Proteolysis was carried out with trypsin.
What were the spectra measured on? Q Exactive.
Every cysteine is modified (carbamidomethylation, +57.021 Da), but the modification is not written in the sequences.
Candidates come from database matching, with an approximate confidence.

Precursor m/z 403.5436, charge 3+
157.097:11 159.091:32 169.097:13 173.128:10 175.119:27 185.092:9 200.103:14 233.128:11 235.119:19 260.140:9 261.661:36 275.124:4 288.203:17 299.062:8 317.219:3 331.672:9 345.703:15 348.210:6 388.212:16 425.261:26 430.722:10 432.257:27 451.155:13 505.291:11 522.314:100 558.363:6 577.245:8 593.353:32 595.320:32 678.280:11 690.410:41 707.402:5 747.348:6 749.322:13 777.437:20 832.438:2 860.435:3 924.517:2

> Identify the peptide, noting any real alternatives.
SGTWSPAPHIR
Assignment confidence: 99%

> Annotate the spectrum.
y1 +R: 175.12
y2 +I: 288.20
y3 +H: 425.26
y4 +P: 522.31
y4²⁺: 261.66
y5 +A: 593.35
y6 +P: 690.41
y6²⁺: 345.70
y7 +S: 777.44
y4-NH3: 505.29
int(SP-CO): 157.10
int(PA): 169.10
int(SP): 185.09
int(PH): 235.12
imm(W): 159.09

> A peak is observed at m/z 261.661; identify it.
At m/z 261.661: y4²⁺, corresponding to the last 4 residues (PHIR), charge 2+.